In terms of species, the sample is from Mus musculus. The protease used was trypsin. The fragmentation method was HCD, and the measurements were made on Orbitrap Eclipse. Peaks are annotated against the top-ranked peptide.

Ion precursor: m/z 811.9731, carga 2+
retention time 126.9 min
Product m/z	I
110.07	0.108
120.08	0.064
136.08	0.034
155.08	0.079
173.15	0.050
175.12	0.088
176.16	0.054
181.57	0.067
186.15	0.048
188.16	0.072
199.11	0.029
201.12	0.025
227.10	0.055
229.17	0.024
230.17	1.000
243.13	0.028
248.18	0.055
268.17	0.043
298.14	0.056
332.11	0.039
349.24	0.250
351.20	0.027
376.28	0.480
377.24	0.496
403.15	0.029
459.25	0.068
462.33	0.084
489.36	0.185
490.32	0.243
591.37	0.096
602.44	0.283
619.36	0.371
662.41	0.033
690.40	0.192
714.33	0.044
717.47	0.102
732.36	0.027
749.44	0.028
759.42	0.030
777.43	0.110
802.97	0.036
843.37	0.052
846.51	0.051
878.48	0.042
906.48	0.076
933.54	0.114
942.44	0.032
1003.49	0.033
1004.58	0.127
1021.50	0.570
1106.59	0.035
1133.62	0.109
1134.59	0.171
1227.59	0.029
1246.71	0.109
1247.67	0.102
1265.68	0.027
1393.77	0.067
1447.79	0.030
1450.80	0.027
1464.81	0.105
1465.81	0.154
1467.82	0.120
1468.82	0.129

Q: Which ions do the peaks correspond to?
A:
ion	m/z
y1 +K[TMT6plex]	376.28
y2 +L	489.36
y3 +L	602.44
y4 +D	717.47
y5 +E	846.51
y6 +S	933.54
y7 +A	1004.58
y8 +Q[Deamidated]	1133.62
y9 +L	1246.71
b1 +[TMT6plex]-F	377.24
b2 +L	490.32
b3 +Q[Deamidated]	619.36
b4 +A	690.40
b5 +S	777.43
b6 +E	906.48
b7 +D	1021.50
b8 +L	1134.59
b9 +L	1247.67
b5-H2O	759.42
b7-H2O	1003.49
a1	349.24
a2	462.33
a3	591.37
a4	662.41
a5	749.44
a6	878.48
a8	1106.59
parent-H2O^2	802.97
int. LQ[Deamidated]	243.13
int. SED	332.11
int. ASED	403.15
imm F	120.08
tag ion	230.17

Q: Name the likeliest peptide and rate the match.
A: [TMT6plex]-FLQ[Deamidated]ASEDLLK[TMT6plex] (prob. 0.99)

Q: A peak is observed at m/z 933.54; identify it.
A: The identity of the m/z 933.54 peak is y6: the last 6 residues (SEDLLK), charge 1+.

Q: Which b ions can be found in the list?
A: b1, b2, b3, b4, b5, b6, b7, b8 and b9.